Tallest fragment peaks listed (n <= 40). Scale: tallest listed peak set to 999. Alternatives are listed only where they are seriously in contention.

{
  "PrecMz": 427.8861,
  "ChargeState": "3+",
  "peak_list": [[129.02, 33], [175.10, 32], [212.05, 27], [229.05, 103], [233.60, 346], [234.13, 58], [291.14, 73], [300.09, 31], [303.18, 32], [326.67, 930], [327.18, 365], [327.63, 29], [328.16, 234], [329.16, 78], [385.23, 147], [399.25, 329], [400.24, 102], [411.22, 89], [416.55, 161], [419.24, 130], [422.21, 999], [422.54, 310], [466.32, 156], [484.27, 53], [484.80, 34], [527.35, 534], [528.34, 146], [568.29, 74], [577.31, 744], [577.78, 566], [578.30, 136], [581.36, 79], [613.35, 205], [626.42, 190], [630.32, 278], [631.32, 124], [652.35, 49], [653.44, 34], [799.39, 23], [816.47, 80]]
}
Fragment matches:
303.18,y2
466.32,y3
233.60,y3 2+
581.36,y4
291.14,y4 2+
652.35,y5
326.67,y5 2+
484.27,y8 2+
577.31,y10 2+
385.23,y10 3+
630.32,b6
816.47,b8
411.22,b4-NH3
613.35,b6-NH3
799.39,b8-NH3
422.21,p-H2O 3+
631.32,b6 iso1
Proposed sequence: KGELSDADYRK [99%]
Mods: none
Elemental formula: C54H88N16O20
Mass error: +0.3 ppm
Intensity explained: 54%
Backbone bonds with an ion: 6 of 10
Taxon: Acidithiobacillus caldus
Neutral mass: 1280.636 Da
Stretches of unproven order: G2-E3, L4-D6, R10-K11

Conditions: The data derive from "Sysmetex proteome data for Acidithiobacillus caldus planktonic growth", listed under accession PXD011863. Taxon: Acidithiobacillus caldus. Digestion was done with trypsin. Instrument for these spectra: LTQ Orbitrap Elite. Fragment tolerance: 0.5 m/z.